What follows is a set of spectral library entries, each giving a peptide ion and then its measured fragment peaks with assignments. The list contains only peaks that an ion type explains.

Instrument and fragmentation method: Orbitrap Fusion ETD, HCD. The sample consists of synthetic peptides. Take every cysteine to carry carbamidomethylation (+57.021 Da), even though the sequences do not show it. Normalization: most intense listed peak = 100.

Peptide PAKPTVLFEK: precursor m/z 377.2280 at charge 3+
mz = 833.482; abundance = 18; id = y7
mz = 736.430; abundance = 6; id = y6
mz = 707.446; abundance = 4; id = b7
mz = 635.378; abundance = 10; id = y5
mz = 594.361; abundance = 10; id = b6
mz = 536.311; abundance = 37; id = y4
mz = 495.298; abundance = 7; id = b5
mz = 477.283; abundance = 8; id = b5-H2O
mz = 423.226; abundance = 51; id = y3
mz = 417.244; abundance = 7; id = y7 2+
mz = 411.262; abundance = 6; id = int PTVL
mz = 390.205; abundance = 2; id = int LFE
mz = 298.176; abundance = 10; id = int PTV
mz = 297.194; abundance = 21; id = b3
mz = 288.679; abundance = 9; id = b6-H2O 2+
mz = 280.168; abundance = 8; id = b3-NH3
mz = 277.120; abundance = 13; id = int FE
mz = 276.157; abundance = 31; id = y2
mz = 261.160; abundance = 15; id = int LF
mz = 258.146; abundance = 36; id = y2-H2O
mz = 249.124; abundance = 11; id = int FE-CO
mz = 239.145; abundance = 15; id = b5-H2O 2+
mz = 233.166; abundance = 23; id = int LF-CO
mz = 226.157; abundance = 4; id = int KP
mz = 213.161; abundance = 4; id = int VL
mz = 201.123; abundance = 5; id = int TV
mz = 200.141; abundance = 9; id = int AK
mz = 199.109; abundance = 7; id = int PT
mz = 185.165; abundance = 4; id = int VL-CO
mz = 183.114; abundance = 2; id = int TV-H2O
mz = 181.097; abundance = 5; id = int PT-H2O
mz = 171.113; abundance = 6; id = int PT-CO
mz = 169.099; abundance = 13; id = b2
mz = 147.114; abundance = 38; id = y1
mz = 141.103; abundance = 12; id = a2
mz = 130.087; abundance = 31; id = y1-NH3
mz = 129.103; abundance = 100; id = y1-H2O
mz = 120.082; abundance = 39; id = F immonium
mz = 102.056; abundance = 8; id = E immonium
Assignment confidence: high

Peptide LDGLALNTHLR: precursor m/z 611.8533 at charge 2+
mz = 1109.615; abundance = 18; id = y10
mz = 994.587; abundance = 31; id = y9
mz = 937.560; abundance = 7; id = y8
mz = 824.479; abundance = 100; id = y7
mz = 807.452; abundance = 7; id = y7-NH3
mz = 753.441; abundance = 61; id = y6
mz = 736.412; abundance = 5; id = y6-NH3
mz = 640.357; abundance = 50; id = y5
mz = 603.335; abundance = 5; id = prec-NH3 2+
mz = 602.844; abundance = 7; id = prec-H2O 2+
mz = 555.312; abundance = 17; id = y10 2+
mz = 526.313; abundance = 17; id = y4
mz = 497.797; abundance = 19; id = y9 2+
mz = 470.263; abundance = 9; id = b5
mz = 442.268; abundance = 5; id = a5
mz = 425.264; abundance = 11; id = y3
mz = 412.742; abundance = 11; id = y7 2+
mz = 399.226; abundance = 8; id = b4
mz = 371.231; abundance = 21; id = a4
mz = 357.177; abundance = 16; id = int DGLA
mz = 288.205; abundance = 9; id = y2
mz = 286.142; abundance = 58; id = b3
mz = 258.146; abundance = 6; id = a3
mz = 242.151; abundance = 9; id = int GLA
mz = 229.119; abundance = 20; id = b2
mz = 201.124; abundance = 20; id = a2
mz = 185.129; abundance = 5; id = int LA
mz = 175.120; abundance = 20; id = y1
mz = 171.114; abundance = 4; id = int GL
mz = 157.134; abundance = 5; id = int LA-CO
mz = 143.118; abundance = 7; id = int GL-CO
Assignment confidence: high

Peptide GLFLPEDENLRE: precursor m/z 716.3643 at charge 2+
mz = 1114.544; abundance = 7; id = y9
mz = 1001.460; abundance = 100; id = y8
mz = 984.428; abundance = 2; id = y8-NH3
mz = 983.445; abundance = 2; id = y8-H2O
mz = 904.406; abundance = 7; id = y7
mz = 775.362; abundance = 10; id = y6
mz = 660.336; abundance = 9; id = y5
mz = 557.777; abundance = 4; id = y9 2+
mz = 531.294; abundance = 3; id = y4
mz = 501.233; abundance = 26; id = y8 2+
mz = 431.268; abundance = 2; id = b4
mz = 403.273; abundance = 3; id = a4
mz = 318.183; abundance = 39; id = b3
mz = 261.161; abundance = 2; id = int LF
mz = 233.166; abundance = 5; id = int LF-CO
mz = 227.102; abundance = 3; id = int PE
mz = 211.145; abundance = 2; id = int LP
mz = 199.109; abundance = 2; id = int PE-CO
mz = 183.151; abundance = 2; id = int LP-CO
mz = 171.114; abundance = 8; id = b2
mz = 143.119; abundance = 5; id = a2
mz = 120.082; abundance = 37; id = F immonium
Assignment confidence: high

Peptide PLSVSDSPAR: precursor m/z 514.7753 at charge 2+
mz = 931.491; abundance = 28; id = y9
mz = 913.475; abundance = 1; id = y9-H2O
mz = 818.405; abundance = 100; id = y8
mz = 800.387; abundance = 4; id = y8-H2O
mz = 731.371; abundance = 17; id = y7
mz = 632.303; abundance = 32; id = y6
mz = 545.270; abundance = 7; id = y5
mz = 505.769; abundance = 7; id = prec-H2O 2+
mz = 430.242; abundance = 33; id = y4
mz = 413.219; abundance = 2; id = y4-NH3
mz = 379.237; abundance = 4; id = b4-H2O
mz = 343.208; abundance = 4; id = y3
mz = 326.185; abundance = 4; id = y3-NH3
mz = 302.138; abundance = 6; id = int VSD
mz = 298.178; abundance = 15; id = b3
mz = 280.166; abundance = 9; id = b3-H2O
mz = 211.145; abundance = 27; id = b2
mz = 201.125; abundance = 3; id = int LS
mz = 187.109; abundance = 2; id = int SV
mz = 183.150; abundance = 62; id = a2
mz = 175.120; abundance = 7; id = y1
mz = 169.098; abundance = 6; id = int PA
mz = 159.114; abundance = 2; id = int SV-CO
mz = 158.094; abundance = 1; id = y1-NH3
mz = 141.103; abundance = 12; id = int PA-CO
Assignment confidence: high

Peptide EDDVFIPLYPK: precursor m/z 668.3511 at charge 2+
mz = 976.593; abundance = 4; id = y8
mz = 877.527; abundance = 47; id = y7
mz = 730.455; abundance = 28; id = y6
mz = 617.370; abundance = 100; id = y5
mz = 606.247; abundance = 4; id = b5
mz = 487.295; abundance = 7; id = int IPLY
mz = 459.177; abundance = 7; id = b4
mz = 431.178; abundance = 10; id = a4
mz = 407.232; abundance = 24; id = y3
mz = 374.209; abundance = 24; id = int PLY
mz = 360.105; abundance = 31; id = b3
mz = 342.095; abundance = 38; id = b3-H2O
mz = 245.077; abundance = 7; id = b2
mz = 244.167; abundance = 55; id = y2
mz = 227.067; abundance = 17; id = b2-H2O
mz = 226.157; abundance = 9; id = y2-H2O
mz = 217.082; abundance = 4; id = a2
mz = 211.145; abundance = 19; id = int IP
mz = 183.151; abundance = 10; id = int IP-CO
mz = 147.114; abundance = 27; id = y1
mz = 136.076; abundance = 12; id = Y immonium
mz = 130.087; abundance = 9; id = y1-NH3
mz = 129.103; abundance = 41; id = y1-H2O
mz = 120.081; abundance = 18; id = F immonium
mz = 102.055; abundance = 7; id = a1
Assignment confidence: high

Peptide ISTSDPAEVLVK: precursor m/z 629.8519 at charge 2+
mz = 1145.612; abundance = 31; id = y11
mz = 1058.579; abundance = 33; id = y10
mz = 957.531; abundance = 29; id = y9
mz = 900.433; abundance = 4; id = b9
mz = 870.500; abundance = 24; id = y8
mz = 755.471; abundance = 100; id = y7
mz = 658.421; abundance = 5; id = y6
mz = 609.363; abundance = 9; id = int PAEVLV
mz = 587.381; abundance = 6; id = y5
mz = 520.788; abundance = 11; id = y10-H2O 2+
mz = 510.296; abundance = 16; id = int PAEVL
mz = 504.235; abundance = 4; id = b5
mz = 458.336; abundance = 12; id = y4
mz = 435.750; abundance = 3; id = y8 2+
mz = 397.210; abundance = 14; id = int PAEV
mz = 391.148; abundance = 6; id = int STSD
mz = 378.239; abundance = 23; id = y7 2+
mz = 371.197; abundance = 4; id = b4-H2O
mz = 359.267; abundance = 11; id = y3
mz = 304.115; abundance = 6; id = int TSD
mz = 298.141; abundance = 11; id = int PAE
mz = 286.105; abundance = 15; id = int TSD-H2O
mz = 284.162; abundance = 15; id = b3-H2O
mz = 246.183; abundance = 6; id = y2
mz = 213.088; abundance = 3; id = int DP
mz = 201.125; abundance = 24; id = b2
mz = 189.088; abundance = 11; id = int ST
mz = 183.114; abundance = 8; id = b2-H2O
mz = 173.130; abundance = 25; id = a2
mz = 171.077; abundance = 9; id = int ST-H2O
mz = 161.093; abundance = 8; id = int ST-CO
mz = 147.114; abundance = 13; id = y1
mz = 130.087; abundance = 4; id = y1-NH3
mz = 129.103; abundance = 8; id = y1-H2O
Assignment confidence: high